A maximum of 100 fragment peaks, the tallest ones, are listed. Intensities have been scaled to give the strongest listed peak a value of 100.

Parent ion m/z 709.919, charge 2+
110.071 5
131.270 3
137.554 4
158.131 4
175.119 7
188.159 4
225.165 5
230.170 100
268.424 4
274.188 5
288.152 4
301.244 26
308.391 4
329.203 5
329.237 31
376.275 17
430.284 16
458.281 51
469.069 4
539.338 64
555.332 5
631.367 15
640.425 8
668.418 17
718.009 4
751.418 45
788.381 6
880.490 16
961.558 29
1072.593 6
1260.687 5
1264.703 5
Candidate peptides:
* [+229.1629]-VEPLPDYK[+229.1629]	0.99
Modified residues: a TMT 6/10/11-plex tag on the N-terminus and a TMT 6/10/11-plex tag on K8 | Formula: C61[13C]8H109N11[15N]2O18 | Calculated monoisotopic mass: 1417.8223 Da | Backbone bonds with an ion: 6 of 7 | Protein match: Serine/threonine-protein kinase MARK2 (MARK2, Q7KZI7) | Residues: 317-324 | Protein's organism: Homo sapiens | Cleavage: one end was not made by the enzyme | Order taken from the database: P5-D6
Peaks accounted for:
230.170	cleaved tag
539.338	y_2
458.281	b_2
751.418	y_4
329.237	b_1
961.558	y_6
301.244	a_1
376.275	y_1
668.418	b_4
880.490	b_6
430.284	a_2
640.425	a_4
1072.593	y_7-H2O
555.332	b_3

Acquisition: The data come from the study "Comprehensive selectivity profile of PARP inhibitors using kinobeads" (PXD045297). The sample was prepared from Homo sapiens. Recorded for this sample: material: lysate mix of HEK293, K-562, HepG2 cells and placenta; method: kinobeads pull-down, TMT labelled. The peptides result from digestion with trypsin.